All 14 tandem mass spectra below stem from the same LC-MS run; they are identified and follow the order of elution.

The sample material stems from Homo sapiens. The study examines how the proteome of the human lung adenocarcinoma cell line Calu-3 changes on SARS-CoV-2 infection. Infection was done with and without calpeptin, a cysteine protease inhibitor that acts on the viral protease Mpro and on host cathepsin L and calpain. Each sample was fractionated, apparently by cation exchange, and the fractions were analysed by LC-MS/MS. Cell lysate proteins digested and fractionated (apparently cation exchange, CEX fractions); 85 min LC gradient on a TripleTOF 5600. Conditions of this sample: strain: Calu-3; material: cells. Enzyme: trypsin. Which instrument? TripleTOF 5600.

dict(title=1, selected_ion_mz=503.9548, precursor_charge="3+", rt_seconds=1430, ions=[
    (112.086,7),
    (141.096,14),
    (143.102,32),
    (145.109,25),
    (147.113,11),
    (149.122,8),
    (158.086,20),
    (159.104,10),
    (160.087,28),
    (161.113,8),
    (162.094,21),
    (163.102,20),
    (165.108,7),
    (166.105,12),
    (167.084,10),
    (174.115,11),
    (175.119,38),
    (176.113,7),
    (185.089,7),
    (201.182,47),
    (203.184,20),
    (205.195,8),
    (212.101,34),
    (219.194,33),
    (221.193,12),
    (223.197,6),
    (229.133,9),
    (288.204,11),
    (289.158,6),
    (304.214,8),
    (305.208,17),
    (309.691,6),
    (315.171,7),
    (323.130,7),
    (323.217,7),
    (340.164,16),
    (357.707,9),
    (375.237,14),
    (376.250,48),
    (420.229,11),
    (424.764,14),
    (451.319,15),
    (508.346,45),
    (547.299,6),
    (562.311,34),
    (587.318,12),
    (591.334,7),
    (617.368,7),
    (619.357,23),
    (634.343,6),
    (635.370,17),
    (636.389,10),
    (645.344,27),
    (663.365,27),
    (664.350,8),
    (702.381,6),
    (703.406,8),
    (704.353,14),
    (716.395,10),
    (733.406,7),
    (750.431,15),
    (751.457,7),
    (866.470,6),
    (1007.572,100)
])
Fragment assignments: 451.319 y1, 508.346 y2, 636.389 y3, 750.431 y4, 376.250 b1, 562.311 b3, 663.365 b4, 733.406 y4-NH3, 645.344 b4-H2O, 635.370 a4, 340.164 int. PNQ
Plausible peptides:
* [iTRAQ8plex]-AEGTPNQGK[iTRAQ8plex] (99%)

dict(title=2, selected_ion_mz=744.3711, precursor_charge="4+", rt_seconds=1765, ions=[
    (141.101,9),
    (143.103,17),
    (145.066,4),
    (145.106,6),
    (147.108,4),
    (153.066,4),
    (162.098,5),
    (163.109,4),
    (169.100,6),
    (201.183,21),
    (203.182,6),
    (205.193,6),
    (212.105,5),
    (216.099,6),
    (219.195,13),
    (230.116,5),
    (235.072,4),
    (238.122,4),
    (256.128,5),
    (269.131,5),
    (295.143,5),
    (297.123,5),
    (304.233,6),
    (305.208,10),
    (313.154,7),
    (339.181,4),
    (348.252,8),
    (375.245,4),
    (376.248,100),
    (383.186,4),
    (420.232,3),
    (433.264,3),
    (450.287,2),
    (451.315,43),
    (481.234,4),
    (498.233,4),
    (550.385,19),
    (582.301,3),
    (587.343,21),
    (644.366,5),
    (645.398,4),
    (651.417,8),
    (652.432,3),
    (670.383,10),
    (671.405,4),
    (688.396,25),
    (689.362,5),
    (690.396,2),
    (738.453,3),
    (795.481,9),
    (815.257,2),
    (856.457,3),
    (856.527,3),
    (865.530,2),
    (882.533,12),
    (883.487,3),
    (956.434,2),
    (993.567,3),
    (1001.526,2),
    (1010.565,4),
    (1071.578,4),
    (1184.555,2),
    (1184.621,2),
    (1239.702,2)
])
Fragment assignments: 451.315 y1, 550.385 y2, 738.453 y4, 795.481 y5, 882.533 y6, 1010.565 y7, 1239.702 y9, 376.248 b1, 587.343 b3, 688.396 b4, 1071.578 b9, 993.567 y7-NH3, 670.383 b4-H2O, 348.252 a1, 235.072 int. SM[Oxidation], 256.128 int. PAS
Plausible peptides:
* [iTRAQ8plex]-APNTPASGANGDGSM[Oxidation]SQTQSGSTVK[iTRAQ8plex] (90%)

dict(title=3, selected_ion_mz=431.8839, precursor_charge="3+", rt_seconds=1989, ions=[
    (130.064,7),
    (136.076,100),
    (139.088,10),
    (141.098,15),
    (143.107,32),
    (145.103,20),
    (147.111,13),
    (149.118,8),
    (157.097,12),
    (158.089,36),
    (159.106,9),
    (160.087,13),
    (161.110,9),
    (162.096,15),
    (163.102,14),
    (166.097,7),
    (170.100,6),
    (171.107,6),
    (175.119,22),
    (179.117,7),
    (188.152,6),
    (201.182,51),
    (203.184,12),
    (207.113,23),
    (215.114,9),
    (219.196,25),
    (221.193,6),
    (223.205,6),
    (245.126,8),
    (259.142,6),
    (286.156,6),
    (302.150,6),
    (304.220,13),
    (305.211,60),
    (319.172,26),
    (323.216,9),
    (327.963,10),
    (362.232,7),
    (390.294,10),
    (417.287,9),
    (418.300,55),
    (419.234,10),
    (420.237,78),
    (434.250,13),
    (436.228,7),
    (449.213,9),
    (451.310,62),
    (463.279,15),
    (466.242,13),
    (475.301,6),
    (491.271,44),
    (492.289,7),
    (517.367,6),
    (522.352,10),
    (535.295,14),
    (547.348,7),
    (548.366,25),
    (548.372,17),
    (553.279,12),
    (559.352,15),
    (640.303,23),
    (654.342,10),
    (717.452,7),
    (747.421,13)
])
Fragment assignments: 175.119 y1, 319.172 y3, 160.087 y3^2, 466.242 y4, 553.279 y5, 640.303 y6, 420.237 b1, 491.271 b2, 654.342 b3, 245.126 y2-NH3, 302.150 y3-NH3, 449.213 y4-NH3, 463.279 a2, 136.076 imm. Y, 305.211 whole tag
Plausible peptides:
* [iTRAQ8plex]-DAYSSFGSR (99%)

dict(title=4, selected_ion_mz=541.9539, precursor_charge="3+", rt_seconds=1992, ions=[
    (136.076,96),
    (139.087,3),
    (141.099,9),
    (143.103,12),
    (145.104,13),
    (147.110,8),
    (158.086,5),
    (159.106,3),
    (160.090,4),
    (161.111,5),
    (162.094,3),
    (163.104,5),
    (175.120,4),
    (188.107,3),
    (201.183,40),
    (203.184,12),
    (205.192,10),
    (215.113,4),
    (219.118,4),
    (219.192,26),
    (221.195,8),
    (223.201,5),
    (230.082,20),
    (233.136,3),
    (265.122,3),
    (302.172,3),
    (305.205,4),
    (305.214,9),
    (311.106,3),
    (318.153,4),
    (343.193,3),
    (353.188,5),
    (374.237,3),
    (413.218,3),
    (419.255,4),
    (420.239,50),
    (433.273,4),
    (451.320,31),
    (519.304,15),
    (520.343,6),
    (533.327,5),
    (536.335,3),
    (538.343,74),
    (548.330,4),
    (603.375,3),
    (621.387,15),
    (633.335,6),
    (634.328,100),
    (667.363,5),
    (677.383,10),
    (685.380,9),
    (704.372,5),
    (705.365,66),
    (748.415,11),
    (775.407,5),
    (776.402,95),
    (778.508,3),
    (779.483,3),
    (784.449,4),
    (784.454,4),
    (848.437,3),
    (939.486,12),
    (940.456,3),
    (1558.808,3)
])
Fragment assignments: 451.320 y1, 538.343 y2, 685.380 y3, 343.193 y3^2, 848.437 y4, 420.239 b1, 519.304 b2, 634.328 b3, 705.365 b4, 776.402 b5, 520.343 y2-H2O, 667.363 y3-H2O, 311.106 int. YM[Oxidation], 136.076 imm. Y
Plausible peptides:
* [iTRAQ8plex]-DVDAAYM[Oxidation]SK[iTRAQ8plex] (99%)

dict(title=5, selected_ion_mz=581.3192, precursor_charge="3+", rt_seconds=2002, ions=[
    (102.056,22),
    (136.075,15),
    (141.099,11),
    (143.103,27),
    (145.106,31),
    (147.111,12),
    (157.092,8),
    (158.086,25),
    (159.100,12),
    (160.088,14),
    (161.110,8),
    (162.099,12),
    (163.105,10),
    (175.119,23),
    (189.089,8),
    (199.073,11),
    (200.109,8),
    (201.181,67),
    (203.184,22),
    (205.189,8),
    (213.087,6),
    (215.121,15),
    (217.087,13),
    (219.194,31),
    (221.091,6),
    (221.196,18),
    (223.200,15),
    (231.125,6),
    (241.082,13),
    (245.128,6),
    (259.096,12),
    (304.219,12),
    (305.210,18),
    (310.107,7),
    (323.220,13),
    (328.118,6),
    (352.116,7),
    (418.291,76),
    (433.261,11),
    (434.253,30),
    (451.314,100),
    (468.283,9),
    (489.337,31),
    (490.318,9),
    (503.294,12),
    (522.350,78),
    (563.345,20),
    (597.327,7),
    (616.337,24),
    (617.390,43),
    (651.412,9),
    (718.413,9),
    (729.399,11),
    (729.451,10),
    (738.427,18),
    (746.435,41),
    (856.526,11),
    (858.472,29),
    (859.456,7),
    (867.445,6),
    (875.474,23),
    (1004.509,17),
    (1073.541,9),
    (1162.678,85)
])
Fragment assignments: 451.314 y1, 522.350 y2, 738.427 y4, 418.291 b1, 489.337 b2, 617.390 b3, 746.435 b4, 875.474 b5, 1004.509 b6, 729.399 b4-NH3, 1073.541 b7-H2O, 102.056 imm. E, 305.210 whole tag
Plausible peptides:
* [iTRAQ8plex]-LAQEEESEAK[iTRAQ8plex] (99%)

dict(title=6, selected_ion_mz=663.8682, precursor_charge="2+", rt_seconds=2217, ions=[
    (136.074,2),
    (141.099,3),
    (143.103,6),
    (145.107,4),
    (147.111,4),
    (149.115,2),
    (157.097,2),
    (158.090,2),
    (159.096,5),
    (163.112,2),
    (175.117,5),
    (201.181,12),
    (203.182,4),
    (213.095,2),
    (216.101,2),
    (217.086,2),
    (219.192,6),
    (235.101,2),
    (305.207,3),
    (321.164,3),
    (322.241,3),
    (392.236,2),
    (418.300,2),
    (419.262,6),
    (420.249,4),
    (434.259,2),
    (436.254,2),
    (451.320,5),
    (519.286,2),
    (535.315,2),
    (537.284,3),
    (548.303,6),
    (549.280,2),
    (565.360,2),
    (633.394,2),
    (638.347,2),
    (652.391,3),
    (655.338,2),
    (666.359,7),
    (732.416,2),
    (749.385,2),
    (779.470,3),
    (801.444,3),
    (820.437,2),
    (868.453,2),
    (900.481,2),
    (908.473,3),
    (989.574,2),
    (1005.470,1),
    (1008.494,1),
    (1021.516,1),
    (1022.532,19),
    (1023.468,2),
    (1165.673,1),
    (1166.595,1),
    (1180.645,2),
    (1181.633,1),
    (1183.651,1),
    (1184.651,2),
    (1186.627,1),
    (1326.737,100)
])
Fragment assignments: 175.117 y1, 666.359 y6, 908.473 y8, 419.262 b1, 548.303 b2, 732.416 b4, 989.574 b7, 158.090 y1-NH3, 801.444 b5-H2O, 633.394 a3, 1326.737 parent, 136.074 imm. Y
Plausible peptides:
* [iTRAQ8plex]-NEIASVAYR (90%)

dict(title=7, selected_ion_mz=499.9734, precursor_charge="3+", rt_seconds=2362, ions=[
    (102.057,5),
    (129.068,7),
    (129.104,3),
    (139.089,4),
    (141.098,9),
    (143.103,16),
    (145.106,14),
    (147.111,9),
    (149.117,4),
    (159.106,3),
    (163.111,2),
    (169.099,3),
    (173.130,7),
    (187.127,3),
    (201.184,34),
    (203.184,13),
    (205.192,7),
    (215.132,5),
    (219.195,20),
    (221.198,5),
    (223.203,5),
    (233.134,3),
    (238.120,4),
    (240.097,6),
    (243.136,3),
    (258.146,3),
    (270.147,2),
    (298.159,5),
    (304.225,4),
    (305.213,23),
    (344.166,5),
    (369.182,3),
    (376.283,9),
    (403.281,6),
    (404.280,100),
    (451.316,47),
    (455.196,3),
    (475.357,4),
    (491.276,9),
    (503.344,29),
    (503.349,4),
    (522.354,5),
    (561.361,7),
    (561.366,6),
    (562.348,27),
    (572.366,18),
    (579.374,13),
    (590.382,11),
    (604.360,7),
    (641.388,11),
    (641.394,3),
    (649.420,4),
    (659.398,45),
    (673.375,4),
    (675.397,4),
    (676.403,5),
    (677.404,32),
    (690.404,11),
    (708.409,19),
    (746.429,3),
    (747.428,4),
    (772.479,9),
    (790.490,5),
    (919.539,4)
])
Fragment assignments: 451.316 y1, 579.374 y2, 708.409 y3, 404.280 b1, 503.349 b2, 590.382 b3, 677.404 b4, 790.490 b5, 919.539 b6, 561.361 y2-H2O, 562.348 y2-NH3, 690.404 y3-H2O, 572.366 b3-H2O, 659.398 b4-H2O, 772.479 b5-H2O, 376.283 a1, 475.357 a2, 649.420 a4, 305.213 whole tag
Plausible peptides:
* [iTRAQ8plex]-VVSSIEQK[iTRAQ8plex] (99%)

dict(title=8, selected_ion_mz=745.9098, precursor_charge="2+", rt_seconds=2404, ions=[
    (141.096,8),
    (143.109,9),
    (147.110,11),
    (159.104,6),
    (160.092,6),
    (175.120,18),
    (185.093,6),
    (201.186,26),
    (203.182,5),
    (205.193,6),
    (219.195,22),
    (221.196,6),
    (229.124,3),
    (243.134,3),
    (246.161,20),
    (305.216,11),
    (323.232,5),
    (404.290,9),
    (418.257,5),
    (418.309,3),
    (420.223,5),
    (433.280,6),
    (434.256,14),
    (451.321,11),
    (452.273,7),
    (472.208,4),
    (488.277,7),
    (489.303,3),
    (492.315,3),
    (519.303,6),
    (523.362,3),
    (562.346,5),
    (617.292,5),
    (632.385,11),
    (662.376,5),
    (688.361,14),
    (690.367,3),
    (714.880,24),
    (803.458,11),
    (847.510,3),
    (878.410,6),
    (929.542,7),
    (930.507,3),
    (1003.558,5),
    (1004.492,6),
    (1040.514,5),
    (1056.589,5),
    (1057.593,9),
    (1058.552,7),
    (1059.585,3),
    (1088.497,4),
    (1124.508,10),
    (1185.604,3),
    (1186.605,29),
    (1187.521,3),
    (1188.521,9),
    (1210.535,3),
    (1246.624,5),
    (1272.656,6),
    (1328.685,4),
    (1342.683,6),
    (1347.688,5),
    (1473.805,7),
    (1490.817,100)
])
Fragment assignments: 175.120 y1, 488.277 y4, 688.361 y6, 434.256 b1, 690.367 b3, 803.458 b4, 662.376 a3, 1490.817 parent
Plausible peptides:
* [iTRAQ8plex]-EQQLAEIEAR (90%)

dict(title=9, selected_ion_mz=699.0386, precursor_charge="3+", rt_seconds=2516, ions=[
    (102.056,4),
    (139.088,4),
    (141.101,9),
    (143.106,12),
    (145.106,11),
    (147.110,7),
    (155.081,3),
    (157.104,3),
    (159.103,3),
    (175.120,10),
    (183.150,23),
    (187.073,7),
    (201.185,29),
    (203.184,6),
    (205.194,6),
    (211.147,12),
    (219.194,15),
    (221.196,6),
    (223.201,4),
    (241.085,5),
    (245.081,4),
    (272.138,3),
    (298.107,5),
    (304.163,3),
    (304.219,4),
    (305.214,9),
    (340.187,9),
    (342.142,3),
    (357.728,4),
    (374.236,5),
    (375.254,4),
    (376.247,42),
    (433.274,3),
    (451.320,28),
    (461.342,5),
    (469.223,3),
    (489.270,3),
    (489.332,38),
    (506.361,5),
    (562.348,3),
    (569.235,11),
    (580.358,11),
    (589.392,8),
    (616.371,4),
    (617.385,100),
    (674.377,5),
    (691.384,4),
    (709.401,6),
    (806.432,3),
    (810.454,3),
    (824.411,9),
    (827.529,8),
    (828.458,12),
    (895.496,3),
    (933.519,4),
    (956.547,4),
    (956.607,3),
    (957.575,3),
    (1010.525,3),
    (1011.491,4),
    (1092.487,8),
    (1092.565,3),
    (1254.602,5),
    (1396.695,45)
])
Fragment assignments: 451.320 y1, 580.358 y2, 709.401 y3, 376.247 b1, 489.332 b2, 617.385 b3, 827.529 b5, 562.348 y2-H2O, 691.384 y3-H2O, 589.392 a3, 340.187 int. PLE, 102.056 imm. E, 305.214 whole tag
Plausible peptides:
* [iTRAQ8plex]-ALQPLEEGEDEEK[iTRAQ8plex] (99%)

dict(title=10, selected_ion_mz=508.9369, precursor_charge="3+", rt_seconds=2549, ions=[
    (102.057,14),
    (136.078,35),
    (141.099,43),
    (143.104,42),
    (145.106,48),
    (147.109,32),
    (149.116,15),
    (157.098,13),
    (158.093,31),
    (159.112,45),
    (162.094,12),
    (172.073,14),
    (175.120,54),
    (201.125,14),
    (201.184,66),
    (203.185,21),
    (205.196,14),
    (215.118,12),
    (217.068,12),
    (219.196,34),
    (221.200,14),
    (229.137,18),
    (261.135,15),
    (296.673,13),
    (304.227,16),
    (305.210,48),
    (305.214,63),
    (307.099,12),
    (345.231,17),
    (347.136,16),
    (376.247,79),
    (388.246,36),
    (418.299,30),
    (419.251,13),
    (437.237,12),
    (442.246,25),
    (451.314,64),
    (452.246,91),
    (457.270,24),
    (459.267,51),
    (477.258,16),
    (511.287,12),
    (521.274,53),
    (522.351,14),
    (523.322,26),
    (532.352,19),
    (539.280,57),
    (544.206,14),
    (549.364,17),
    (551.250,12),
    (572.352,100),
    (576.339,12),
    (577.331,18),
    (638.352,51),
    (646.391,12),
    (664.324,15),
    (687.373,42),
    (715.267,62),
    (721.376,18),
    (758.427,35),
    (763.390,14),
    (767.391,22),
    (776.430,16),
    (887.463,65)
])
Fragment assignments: 175.120 y1, 345.231 y3, 459.267 y4, 572.352 y5, 687.373 y6, 758.427 y7, 887.463 y8, 452.246 b1, 539.280 b2, 638.352 b3, 767.391 b4, 158.093 y1-NH3, 442.246 y4-NH3, 521.274 b2-H2O, 511.287 a2, 305.214 whole tag
Plausible peptides:
* [iTRAQ8plex]-M[Oxidation]SVEADINGLR (99%)

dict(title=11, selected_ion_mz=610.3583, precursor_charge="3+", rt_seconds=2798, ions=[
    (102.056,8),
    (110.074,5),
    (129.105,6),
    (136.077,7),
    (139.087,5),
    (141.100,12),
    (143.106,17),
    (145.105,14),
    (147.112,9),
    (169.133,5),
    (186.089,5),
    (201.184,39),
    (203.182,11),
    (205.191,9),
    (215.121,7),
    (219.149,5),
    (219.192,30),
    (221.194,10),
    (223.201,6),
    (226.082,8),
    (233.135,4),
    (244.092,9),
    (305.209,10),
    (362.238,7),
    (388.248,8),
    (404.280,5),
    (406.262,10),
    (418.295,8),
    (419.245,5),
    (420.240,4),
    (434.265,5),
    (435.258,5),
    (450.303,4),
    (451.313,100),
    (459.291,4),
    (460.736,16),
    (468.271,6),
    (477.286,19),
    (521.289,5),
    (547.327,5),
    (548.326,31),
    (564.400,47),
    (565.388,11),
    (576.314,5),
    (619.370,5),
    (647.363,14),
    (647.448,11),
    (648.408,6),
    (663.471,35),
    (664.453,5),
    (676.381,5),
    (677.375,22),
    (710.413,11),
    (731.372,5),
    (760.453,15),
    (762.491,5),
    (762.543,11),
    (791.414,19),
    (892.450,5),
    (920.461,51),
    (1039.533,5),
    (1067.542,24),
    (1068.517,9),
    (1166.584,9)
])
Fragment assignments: 451.313 y1, 564.400 y2, 663.471 y3, 762.543 y4, 406.262 b1, 548.326 b3, 677.375 b4, 791.414 b5, 920.461 b6, 1067.542 b7, 1166.584 b8, 459.291 b2-H2O, 1039.533 a7, 226.082 int. EN-H2O, 244.092 int. EN, 102.056 imm. E, 305.209 whole tag
Plausible peptides:
* [iTRAQ8plex]-TAAENEFVVLK[iTRAQ8plex] (99%)

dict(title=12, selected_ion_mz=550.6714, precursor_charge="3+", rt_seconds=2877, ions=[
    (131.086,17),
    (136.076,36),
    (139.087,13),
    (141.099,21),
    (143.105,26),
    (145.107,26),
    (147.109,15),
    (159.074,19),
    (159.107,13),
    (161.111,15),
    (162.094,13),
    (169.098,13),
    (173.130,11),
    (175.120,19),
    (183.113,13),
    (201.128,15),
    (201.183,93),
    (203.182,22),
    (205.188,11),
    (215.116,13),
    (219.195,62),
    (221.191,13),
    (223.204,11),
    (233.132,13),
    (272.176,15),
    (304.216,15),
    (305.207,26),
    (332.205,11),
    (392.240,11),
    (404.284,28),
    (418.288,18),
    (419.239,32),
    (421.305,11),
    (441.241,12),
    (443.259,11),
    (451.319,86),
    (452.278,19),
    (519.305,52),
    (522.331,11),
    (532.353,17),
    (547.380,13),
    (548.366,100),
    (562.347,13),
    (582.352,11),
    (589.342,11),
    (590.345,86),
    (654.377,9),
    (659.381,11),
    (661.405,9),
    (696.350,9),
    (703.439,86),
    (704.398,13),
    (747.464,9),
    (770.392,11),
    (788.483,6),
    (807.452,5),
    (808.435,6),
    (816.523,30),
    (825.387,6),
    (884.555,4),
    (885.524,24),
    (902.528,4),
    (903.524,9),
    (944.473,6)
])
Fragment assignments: 451.319 y1, 548.366 y2, 747.464 y4, 404.284 b1, 519.305 b2, 590.345 b3, 703.439 b4, 816.523 b5, 522.331 y7-NH3^2, 885.524 b6-H2O, 562.347 a3
Plausible peptides:
* [iTRAQ8plex]-VDALLSAQPK[iTRAQ8plex] (99%)

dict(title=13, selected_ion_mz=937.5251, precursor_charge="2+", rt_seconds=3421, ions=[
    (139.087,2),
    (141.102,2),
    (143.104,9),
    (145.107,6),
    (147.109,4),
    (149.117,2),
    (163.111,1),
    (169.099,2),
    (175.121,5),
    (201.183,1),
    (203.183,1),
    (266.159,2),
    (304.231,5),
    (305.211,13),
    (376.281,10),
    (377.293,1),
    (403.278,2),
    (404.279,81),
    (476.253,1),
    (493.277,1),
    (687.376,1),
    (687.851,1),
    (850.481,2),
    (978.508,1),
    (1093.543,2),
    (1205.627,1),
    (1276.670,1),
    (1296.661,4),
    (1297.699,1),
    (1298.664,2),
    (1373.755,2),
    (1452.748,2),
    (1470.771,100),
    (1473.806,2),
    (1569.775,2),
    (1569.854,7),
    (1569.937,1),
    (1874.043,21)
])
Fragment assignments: 175.121 y1, 978.508 y8, 1205.627 y10, 1276.670 y11, 687.376 y12^2, 1470.771 y13, 404.279 b1, 1452.748 y13-H2O, 376.281 a1, 1874.043 parent, 141.102 int. PA-CO, 169.099 int. PA, 493.277 int. PPAIN
Plausible peptides:
* [iTRAQ8plex]-VPPAINQFTQALDR (90%)

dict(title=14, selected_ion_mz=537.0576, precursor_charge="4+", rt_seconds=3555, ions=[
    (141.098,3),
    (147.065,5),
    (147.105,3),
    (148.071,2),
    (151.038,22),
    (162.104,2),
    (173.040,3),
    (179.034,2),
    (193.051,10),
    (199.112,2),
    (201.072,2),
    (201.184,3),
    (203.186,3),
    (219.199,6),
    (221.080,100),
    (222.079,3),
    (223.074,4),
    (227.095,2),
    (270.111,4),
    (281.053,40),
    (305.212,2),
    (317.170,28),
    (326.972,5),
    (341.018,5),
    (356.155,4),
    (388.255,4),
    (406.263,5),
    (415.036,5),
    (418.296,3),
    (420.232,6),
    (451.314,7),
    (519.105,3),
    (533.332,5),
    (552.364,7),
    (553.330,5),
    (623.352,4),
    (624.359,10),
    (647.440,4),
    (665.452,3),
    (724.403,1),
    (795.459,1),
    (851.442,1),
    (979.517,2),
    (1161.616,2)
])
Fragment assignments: 451.314 y1, 552.364 y2, 665.452 y3, 406.263 b1, 553.330 b2, 624.359 b3, 979.517 b6, 647.440 y3-H2O, 1161.616 b8-H2O, 305.212 whole tag
Plausible peptides:
* [iTRAQ8plex]-TFAPEEISAMVLTK[iTRAQ8plex] (90%)